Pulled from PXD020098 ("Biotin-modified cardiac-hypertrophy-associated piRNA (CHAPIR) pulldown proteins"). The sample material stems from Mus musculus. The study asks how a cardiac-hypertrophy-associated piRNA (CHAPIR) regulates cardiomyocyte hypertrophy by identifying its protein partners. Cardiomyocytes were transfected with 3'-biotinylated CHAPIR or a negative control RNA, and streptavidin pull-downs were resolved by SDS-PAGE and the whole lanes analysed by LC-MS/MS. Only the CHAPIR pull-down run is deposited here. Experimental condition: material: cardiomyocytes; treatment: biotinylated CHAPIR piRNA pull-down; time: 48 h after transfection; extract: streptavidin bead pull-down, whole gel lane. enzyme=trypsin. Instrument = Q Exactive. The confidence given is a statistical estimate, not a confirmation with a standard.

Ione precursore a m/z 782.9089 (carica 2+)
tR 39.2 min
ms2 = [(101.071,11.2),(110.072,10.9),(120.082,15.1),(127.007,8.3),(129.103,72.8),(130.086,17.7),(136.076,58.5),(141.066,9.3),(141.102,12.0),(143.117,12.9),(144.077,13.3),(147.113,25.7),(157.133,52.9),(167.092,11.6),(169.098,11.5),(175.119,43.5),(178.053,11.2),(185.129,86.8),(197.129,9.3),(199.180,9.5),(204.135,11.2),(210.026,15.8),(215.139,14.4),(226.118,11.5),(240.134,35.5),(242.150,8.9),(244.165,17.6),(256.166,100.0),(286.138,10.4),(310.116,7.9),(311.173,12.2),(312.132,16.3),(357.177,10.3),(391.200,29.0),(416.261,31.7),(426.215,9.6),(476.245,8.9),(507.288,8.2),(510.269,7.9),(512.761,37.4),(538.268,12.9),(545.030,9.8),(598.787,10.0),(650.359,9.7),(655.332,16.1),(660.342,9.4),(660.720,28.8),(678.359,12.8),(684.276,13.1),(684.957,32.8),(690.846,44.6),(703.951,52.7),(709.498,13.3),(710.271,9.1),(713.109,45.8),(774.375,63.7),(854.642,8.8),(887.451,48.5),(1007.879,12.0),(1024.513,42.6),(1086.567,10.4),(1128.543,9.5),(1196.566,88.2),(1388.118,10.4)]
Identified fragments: Q immonium at 101.071 | H immonium at 110.072 | a2 at 157.133 | y1 at 175.119 | b2 at 185.129 | int(QL) at 242.150 | b3 at 256.166 | int(ID(+57.02)) at 286.138 | int(D(+57.02)H) at 310.116 | int(AID(+57.02)) at 357.177 | y3 at 416.261 | y8^2 at 512.761 | y9^2 at 598.787 | a6 at 650.359 | y10^2 at 655.332 | y5 at 660.342 | b6 at 678.359 | y11^2 at 690.846 | y6 at 774.375 | y7 at 887.451 | y8 at 1024.513 | y9 at 1196.566
Proposed sequence: ALAID(+57.02)HLNEDQLR
Assignment confidence: moderate
Other candidates: none in contention
Measured neutral mass: 1563.803 Da